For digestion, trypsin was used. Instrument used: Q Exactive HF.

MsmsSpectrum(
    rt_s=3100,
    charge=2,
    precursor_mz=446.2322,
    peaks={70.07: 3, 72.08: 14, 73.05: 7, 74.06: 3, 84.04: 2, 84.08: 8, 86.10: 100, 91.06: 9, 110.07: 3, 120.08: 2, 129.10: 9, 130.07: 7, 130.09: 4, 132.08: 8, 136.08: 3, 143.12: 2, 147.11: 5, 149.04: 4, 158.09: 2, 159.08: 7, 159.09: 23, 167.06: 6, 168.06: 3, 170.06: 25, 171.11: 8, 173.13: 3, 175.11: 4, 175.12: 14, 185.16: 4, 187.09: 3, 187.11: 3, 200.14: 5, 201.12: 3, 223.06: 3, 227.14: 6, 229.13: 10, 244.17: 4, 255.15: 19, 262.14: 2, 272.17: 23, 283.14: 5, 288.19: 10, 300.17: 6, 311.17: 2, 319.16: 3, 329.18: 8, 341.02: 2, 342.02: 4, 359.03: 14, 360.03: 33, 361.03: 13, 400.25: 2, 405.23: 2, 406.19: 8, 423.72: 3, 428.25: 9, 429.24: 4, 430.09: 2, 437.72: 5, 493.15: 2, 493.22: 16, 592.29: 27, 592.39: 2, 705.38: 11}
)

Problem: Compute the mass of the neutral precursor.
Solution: From (m/z − 1.00728) × 2 we get 890.450 Da.

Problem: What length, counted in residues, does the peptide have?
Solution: Length: 8 residues.

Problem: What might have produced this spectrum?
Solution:
#1 WLVSSGDK, probability 0.99

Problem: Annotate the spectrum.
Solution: 147.11 (y1) | 262.14 (y2) | 319.16 (y3) | 406.19 (y4) | 493.22 (y5) | 592.29 (y6) | 705.38 (y7) | 300.17 (b2) | 129.10 (y1-18) | 130.09 (y1-17) | 272.17 (a2) | 437.72 (prec-17^2) | 187.11 (VS internal) | 72.08 (imm(V)) | 84.08 (imm(K-17)) | 86.10 (imm(L/I)) | 159.09 (imm(W))

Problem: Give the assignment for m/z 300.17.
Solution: m/z 300.17 is b2: the first 2 residues (WL), charge 1+.

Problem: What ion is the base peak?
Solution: For m/z 86.10, the assignment is imm(L/I): the immonium ion of leucine or isoleucine.

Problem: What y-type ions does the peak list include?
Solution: y1, y2, y3, y4, y5, y6 and y7.

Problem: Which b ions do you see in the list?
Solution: b2.